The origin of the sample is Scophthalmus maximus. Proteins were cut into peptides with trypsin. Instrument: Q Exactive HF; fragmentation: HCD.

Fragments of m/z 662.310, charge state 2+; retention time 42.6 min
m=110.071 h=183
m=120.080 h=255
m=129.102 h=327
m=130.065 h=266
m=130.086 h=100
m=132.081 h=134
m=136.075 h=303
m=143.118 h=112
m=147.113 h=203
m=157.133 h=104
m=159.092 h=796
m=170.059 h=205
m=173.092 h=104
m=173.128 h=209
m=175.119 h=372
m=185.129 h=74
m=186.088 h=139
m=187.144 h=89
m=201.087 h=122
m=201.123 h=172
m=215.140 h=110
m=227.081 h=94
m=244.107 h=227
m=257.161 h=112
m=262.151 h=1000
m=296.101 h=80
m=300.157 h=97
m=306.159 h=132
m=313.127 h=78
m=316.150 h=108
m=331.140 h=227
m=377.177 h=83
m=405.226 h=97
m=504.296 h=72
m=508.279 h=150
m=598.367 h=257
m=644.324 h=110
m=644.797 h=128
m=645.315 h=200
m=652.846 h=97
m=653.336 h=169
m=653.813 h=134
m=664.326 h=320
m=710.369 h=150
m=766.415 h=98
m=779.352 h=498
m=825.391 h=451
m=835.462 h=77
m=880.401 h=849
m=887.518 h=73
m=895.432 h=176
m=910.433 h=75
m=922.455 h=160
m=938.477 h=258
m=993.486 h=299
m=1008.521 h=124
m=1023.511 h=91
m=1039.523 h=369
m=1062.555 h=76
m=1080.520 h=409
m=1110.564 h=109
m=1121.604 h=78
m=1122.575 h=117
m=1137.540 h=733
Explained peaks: 175.12 y1; 306.16 y2; 405.23 y3; 504.30 y4; 664.33 y5; 779.35 y6; 880.40 y7; 993.49 y8; 1080.52 y9; 1137.54 y10; 244.11 b2; 331.14 b3; 313.13 b3-H2O; 159.09 W immonium
Rank 1: WGSLTDC(+57.02)VVMR 99%
Modified residues: carbamidomethylation on C7 | Elemental formula: C56H90N16O17S2 | Theoretical neutral mass: 1322.6111 Da | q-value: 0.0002 | Measured neutral mass: 1322.605 Da